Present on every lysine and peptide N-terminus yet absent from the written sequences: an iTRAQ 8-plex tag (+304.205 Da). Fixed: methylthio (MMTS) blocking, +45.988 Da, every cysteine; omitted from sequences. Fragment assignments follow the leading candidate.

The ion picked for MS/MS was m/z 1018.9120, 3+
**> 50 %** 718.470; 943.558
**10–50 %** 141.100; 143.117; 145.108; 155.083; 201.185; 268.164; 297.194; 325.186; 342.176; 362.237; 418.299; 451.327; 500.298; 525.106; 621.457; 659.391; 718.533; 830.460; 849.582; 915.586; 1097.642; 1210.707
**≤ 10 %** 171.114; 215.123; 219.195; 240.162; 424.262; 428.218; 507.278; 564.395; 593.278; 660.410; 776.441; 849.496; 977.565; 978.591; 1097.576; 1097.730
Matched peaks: y2 at 564.395 | y4 at 718.470 | y5 at 849.496 | y6 at 977.565 | b1 at 362.237 | b4 at 659.391 | b7 at 830.460 | b8 at 943.558 | b10 at 1097.642 | b11 at 1210.707 | internal GLP at 268.164 | internal GGLP at 325.186 | internal GVQG at 342.176
Likeliest peptide: GPTVGGGLPGIGVQGLEGNLQMPGIK, 0.90
Precursor error: -0.5 ppm | Matched intensity: 52% | Cleavages seen: 10 of 25 | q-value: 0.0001 | Source protein: Neuroblast differentiation-associated protein AHNAK (AHNAK, Q09666) | Position in protein: 5473-5498 | Organism: Homo sapiens | Order taken from the database: P2-V4, P9-G10, G12-L20, P23-G24, I25-K26

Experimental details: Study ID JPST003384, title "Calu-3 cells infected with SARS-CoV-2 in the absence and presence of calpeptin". Sample origin: Homo sapiens. The sample: strain: Calu-3; material: cells. Digestion was done with trypsin. Mass spectrometer used: TripleTOF 5600.